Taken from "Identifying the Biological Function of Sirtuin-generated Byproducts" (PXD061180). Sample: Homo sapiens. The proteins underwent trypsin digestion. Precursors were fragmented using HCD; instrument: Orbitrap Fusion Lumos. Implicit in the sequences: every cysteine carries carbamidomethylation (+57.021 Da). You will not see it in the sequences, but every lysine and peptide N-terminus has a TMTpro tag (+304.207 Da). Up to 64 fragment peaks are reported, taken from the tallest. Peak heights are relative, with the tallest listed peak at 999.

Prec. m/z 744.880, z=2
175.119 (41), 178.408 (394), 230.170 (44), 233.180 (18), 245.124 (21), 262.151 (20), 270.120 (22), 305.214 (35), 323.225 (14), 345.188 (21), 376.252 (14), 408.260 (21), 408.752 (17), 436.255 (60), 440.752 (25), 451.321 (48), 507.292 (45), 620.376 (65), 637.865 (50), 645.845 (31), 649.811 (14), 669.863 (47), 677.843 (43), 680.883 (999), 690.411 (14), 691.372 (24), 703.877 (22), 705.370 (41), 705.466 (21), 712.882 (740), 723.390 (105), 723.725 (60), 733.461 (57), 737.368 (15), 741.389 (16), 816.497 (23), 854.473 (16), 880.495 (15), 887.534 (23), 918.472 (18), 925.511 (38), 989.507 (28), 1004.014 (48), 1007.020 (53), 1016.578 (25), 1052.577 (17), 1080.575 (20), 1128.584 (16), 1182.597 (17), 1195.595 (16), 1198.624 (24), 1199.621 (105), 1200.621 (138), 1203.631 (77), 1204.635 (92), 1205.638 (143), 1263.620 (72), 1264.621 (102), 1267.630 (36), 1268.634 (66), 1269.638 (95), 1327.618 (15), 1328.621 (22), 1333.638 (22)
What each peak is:
m/z 175.119: y(1)
m/z 262.151: y(2)
m/z 436.255: b(1)
m/z 507.292: b(2)
m/z 620.376: b(3)
m/z 733.461: b(4)
m/z 880.495: b(5)
m/z 1080.575: b(7)
m/z 245.124: y(2)-NH3
m/z 345.188: y(3)-CH4SO
m/z 918.472: y(8)-CH4SO
m/z 989.507: y(9)-CH4SO
m/z 816.497: b(5)-CH4SO
m/z 887.534: b(6)-CH4SO
m/z 1016.578: b(7)-CH4SO
m/z 408.260: a(1)
m/z 705.466: a(4)
m/z 1052.577: a(7)
m/z 712.882: precursor-CH4SO 2+
m/z 305.214: whole tag
Rank 1: MALLM[Oxidation]AEM[Oxidation]SR
P(correct): 0.90
Formula: C55[13C]7H110N14[15N]2O19S3
Calculated mass: 1487.7471 Da
Intensity explained: 29%
Bond coverage: 8 of 9
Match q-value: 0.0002
Source protein: Vinculin (VCL, P18206)
Location: 994-1003
Taxon: Homo sapiens
Precursor neutral mass: 1487.745 Da
Order not shown by the fragments: A6-E7